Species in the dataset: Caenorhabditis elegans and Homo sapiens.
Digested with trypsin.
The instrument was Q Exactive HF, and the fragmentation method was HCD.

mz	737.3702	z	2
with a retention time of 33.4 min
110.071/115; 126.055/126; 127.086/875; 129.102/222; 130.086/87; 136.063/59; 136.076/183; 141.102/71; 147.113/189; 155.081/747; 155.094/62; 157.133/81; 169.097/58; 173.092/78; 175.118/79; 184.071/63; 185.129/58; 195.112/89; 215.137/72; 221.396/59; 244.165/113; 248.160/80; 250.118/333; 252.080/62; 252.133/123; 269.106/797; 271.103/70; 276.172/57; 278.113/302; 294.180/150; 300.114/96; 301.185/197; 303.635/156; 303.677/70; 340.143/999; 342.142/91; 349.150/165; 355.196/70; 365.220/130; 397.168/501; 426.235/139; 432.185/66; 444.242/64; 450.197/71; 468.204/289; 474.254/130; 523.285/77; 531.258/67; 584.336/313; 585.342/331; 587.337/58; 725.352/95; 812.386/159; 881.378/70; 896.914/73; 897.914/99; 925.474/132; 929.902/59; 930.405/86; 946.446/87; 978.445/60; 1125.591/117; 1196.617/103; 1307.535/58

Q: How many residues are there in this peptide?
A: 13 amino acid residues.

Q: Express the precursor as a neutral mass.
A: First m/z − 1.00728, then × 2: 1472.726 Da.

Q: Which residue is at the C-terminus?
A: Lysine, K.

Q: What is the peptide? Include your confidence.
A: NYATVISHNPETK
How sure: 99%

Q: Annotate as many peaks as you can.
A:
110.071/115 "Imm-H"; 126.055/126 "unknown"; 127.086/875 "unknown"; 129.102/222 "y1-18"; 130.086/87 "y1-17"; 136.063/59 "unknown"; 136.076/183 "Imm-Y"; 141.102/71 "unknown"; 147.113/189 "y1"; 155.081/747 "unknown"; 155.094/62 "unknown"; 157.133/81 "unknown"; 169.097/58 "unknown"; 173.092/78 "unknown"; 175.118/79 "unknown"; 184.071/63 "unknown"; 185.129/58 "unknown"; 195.112/89 "unknown"; 215.137/72 "unknown"; 221.396/59 "unknown"; 244.165/113 "unknown"; 248.160/80 "y2"; 250.118/333 "a2"; 252.080/62 "unknown"; 252.133/123 "unknown"; 269.106/797 "unknown"; 271.103/70 "unknown"; 276.172/57 "unknown"; 278.113/302 "b2"; 294.180/150 "unknown"; 300.114/96 "unknown"; 301.185/197 "unknown"; 303.635/156 "unknown"; 303.677/70 "unknown"; 340.143/999 "unknown"; 342.142/91 "unknown"; 349.150/165 "b3"; 355.196/70 "unknown"; 365.220/130 "unknown"; 397.168/501 "unknown"; 426.235/139 "unknown"; 432.185/66 "b4-18"; 444.242/64 "unknown"; 450.197/71 "b4"; 468.204/289 "unknown"; 474.254/130 "y4"; 523.285/77 "unknown"; 531.258/67 "b5-18"; 584.336/313 "unknown"; 585.342/331 "unknown"; 587.337/58 "unknown"; 725.352/95 "y6"; 812.386/159 "y7"; 881.378/70 "unknown"; 896.914/73 "unknown"; 897.914/99 "unknown"; 925.474/132 "y8"; 929.902/59 "unknown"; 930.405/86 "unknown"; 946.446/87 "unknown"; 978.445/60 "unknown"; 1125.591/117 "y10"; 1196.617/103 "y11"; 1307.535/58 "unknown"